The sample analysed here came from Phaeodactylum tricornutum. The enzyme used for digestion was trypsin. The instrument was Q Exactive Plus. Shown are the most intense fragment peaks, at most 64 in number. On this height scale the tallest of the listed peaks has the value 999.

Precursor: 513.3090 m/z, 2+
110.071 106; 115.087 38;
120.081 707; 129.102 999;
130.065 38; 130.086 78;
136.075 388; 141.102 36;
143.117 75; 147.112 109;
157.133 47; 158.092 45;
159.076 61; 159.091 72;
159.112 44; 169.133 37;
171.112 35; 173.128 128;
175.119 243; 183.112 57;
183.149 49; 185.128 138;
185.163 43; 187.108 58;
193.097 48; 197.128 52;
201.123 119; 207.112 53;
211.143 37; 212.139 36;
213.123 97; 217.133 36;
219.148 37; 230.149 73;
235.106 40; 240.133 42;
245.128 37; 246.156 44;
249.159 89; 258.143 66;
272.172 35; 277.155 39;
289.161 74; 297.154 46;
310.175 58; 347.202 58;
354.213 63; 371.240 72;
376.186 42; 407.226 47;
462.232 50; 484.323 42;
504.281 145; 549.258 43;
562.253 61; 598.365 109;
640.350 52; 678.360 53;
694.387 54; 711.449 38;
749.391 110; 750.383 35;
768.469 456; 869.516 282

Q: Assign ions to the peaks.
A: 175.119 [y1], 371.240 [y3], 484.323 [y4], 598.365 [y5], 711.449 [y6], 768.469 [y7], 869.516 [y8], 258.143 [b2], 158.092 [y1-NH3], 354.213 [y3-NH3], 240.133 [b2-H2O], 297.154 [b3-H2O], 129.102 [a1], 230.149 [a2]

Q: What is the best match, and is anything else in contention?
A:
* [Carbamidomethyl]-VTGLNLPVR: 85%

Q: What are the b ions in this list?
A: b2.

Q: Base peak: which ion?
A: mz=129.102; ion=a1; description=the first residue (V), charge 1+, minus CO

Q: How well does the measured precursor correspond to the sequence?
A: The calculated m/z comes out at 513.3087, for an error of +0.5 ppm.